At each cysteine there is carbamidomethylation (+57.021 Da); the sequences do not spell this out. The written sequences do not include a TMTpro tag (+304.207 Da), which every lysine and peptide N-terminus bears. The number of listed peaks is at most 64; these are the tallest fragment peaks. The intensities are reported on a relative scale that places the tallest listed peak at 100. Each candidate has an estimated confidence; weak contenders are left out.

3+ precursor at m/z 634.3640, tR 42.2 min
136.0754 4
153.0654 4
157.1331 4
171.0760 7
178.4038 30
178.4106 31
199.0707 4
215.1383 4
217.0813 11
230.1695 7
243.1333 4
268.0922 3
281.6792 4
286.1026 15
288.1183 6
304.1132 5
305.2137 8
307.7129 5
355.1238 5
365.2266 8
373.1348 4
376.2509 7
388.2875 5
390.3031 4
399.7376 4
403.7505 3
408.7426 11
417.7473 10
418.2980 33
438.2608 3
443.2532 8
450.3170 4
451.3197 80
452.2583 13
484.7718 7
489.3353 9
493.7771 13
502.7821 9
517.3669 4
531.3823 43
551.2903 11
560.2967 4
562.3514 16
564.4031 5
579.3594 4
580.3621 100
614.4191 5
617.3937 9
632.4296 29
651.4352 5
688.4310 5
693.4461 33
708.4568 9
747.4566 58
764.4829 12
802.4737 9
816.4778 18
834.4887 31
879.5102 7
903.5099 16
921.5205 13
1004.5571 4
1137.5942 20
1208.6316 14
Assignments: 199.0707 [int TD-H2O], 215.1383 [int LT], 217.0813 [int TD], 243.1333 [int LE], 281.6792 [y(2)-H2O++], 286.1026 [int TDS-H2O], 288.1183 [int TDA], 304.1132 [int TDS], 305.2137 [whole tag], 390.3031 [a(1)], 418.2980 [b(1)], 451.3197 [y(1)], 531.3823 [b(2)], 562.3514 [y(2)-H2O], 580.3621 [y(2)], 614.4191 [b(3)-H2O], 632.4296 [b(3)], 693.4461 [y(3)], 747.4566 [b(4)], 764.4829 [y(4)], 816.4778 [b(5)-H2O], 834.4887 [b(5)], 879.5102 [y(5)], 903.5099 [b(6)-H2O], 921.5205 [b(6)], 1004.5571 [b(7)-H2O], 1137.5942 [b(8)], 1208.6316 [b(9)]
Possible identities:
* LLTDSSTDALEK, 99%
Molecular formula: C70[13C]14H143N15[15N]4O29; Bond coverage: 11 of 11; Source protein: Probable helicase senataxin (SETX, Q7Z333); Residues: 746-757; Protein's organism: Homo sapiens; Observed mass: 1900.070 Da; Order taken from the database: none

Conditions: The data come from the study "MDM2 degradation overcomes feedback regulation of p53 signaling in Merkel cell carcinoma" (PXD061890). Sample species: Homo sapiens. The protease here was trypsin. These are HCD spectra acquired on Orbitrap Fusion Lumos.